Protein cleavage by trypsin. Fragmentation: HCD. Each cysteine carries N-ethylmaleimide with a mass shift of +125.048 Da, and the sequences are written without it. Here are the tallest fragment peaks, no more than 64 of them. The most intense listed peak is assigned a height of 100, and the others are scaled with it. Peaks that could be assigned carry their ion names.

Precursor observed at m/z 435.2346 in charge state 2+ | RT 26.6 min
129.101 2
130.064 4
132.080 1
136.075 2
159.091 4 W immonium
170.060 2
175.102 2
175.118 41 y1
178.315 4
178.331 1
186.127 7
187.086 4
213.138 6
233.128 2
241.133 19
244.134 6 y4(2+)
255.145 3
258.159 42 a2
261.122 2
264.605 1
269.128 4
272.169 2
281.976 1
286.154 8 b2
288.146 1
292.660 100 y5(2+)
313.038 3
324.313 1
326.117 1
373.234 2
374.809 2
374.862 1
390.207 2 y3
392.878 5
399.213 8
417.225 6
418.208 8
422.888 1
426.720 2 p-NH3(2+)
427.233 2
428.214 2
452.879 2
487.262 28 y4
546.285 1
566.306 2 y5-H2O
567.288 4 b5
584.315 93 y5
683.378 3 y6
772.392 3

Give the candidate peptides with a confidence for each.
WVPPSQR, confident, 99%

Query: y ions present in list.
y1, y3, y4, y5 and y6.

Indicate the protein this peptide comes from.
Eukaryotic translation initiation factor 3 subunit A (TIF32, A0A061BH40, Rhodotorula toruloides), residues 1050 to 1056.